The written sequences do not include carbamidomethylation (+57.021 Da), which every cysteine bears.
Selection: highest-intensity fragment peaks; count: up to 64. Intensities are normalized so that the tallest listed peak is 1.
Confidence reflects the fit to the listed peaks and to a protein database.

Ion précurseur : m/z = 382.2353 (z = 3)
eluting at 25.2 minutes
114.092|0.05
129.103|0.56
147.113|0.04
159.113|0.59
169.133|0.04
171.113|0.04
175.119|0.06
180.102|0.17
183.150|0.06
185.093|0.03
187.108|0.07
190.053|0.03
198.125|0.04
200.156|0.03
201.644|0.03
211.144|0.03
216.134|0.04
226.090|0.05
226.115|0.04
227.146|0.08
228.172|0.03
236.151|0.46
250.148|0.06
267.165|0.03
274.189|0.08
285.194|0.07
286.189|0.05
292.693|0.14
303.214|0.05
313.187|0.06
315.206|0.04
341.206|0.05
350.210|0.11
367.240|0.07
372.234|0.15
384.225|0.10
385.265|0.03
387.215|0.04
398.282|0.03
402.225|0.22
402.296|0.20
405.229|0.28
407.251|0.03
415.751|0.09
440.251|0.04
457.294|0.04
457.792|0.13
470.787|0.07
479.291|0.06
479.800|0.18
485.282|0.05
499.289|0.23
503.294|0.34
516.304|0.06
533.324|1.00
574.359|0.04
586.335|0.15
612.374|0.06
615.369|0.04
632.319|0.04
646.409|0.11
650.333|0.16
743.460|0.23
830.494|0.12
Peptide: SVKSPIMVRK
Estimated confidence: 0.99
Mods: none; Molecular formula: C50H93N15O13S; Share of listed intensity explained: 53%; Cleavages seen: 8 of 9; Taxon: Pogona vitticeps
Annotation: y1 (147.11), y2 (303.21), y3(2+) (201.64), y4 (533.32), y4(2+) (267.17), y5 (646.41), y6 (743.46), y6(2+) (372.23), y7 (830.49), y7(2+) (415.75), y8(2+) (479.80), b2 (187.11), b3 (315.21), b5 (499.29), b5(2+) (250.15), b6 (612.37), y1-H2O (129.10), y2-NH3 (286.19), b4-H2O (384.23), a2 (159.11), internal-PI-CO (183.15), internal-SP (185.09), internal-KS-H2O (198.13), internal-PI (211.14), internal-KS (216.13), internal-VK (228.17), internal-KSP (313.19)

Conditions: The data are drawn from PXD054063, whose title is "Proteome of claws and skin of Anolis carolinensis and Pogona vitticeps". Organisms in this study: Anolis carolinensis and Pogona vitticeps. Experimental condition: material: back skin. enzyme=trypsin. Mass spectrometer: Orbitrap Exploris 480. Fragmentation method: HCD.